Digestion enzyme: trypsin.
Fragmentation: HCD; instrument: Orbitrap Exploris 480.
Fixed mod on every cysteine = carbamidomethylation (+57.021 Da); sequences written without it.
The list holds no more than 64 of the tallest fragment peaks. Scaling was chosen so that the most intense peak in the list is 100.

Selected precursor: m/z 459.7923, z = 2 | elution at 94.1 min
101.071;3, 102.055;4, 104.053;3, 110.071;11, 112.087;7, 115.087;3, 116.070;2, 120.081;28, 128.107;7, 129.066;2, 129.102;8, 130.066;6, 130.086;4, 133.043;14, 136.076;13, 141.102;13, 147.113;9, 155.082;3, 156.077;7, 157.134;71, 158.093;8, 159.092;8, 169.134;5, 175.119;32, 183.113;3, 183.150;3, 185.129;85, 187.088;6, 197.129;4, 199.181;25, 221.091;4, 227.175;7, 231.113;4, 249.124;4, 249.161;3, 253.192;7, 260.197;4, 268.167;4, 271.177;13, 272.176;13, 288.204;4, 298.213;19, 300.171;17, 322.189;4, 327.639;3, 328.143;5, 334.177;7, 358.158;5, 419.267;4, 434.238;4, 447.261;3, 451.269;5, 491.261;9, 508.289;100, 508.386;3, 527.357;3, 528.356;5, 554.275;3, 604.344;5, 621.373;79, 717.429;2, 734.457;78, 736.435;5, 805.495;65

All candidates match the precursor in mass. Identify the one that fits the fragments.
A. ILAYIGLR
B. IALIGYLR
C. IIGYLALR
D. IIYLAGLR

Selected: B, IALIGYLR.

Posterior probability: 99%
What each peak is: 112.09 (immonium R-NH3), 136.08 (immonium Y), 157.13 (a_2+), 158.09 (y_1-NH3+), 175.12 (y_1+), 185.13 (b_2+), 199.18 (LI-CO internal), 221.09 (GY internal), 227.18 (LI internal), 271.18 (y_2-NH3+), 288.20 (y_2+), 298.21 (b_3+), 334.18 (IGY internal), 434.24 (y_3-NH3+), 447.26 (LIGY internal), 451.27 (y_3+), 491.26 (y_4-NH3+), 508.29 (y_4+), 604.34 (y_5-NH3+), 621.37 (y_5+), 717.43 (y_6-NH3+), 734.46 (y_6+), 805.50 (y_7+)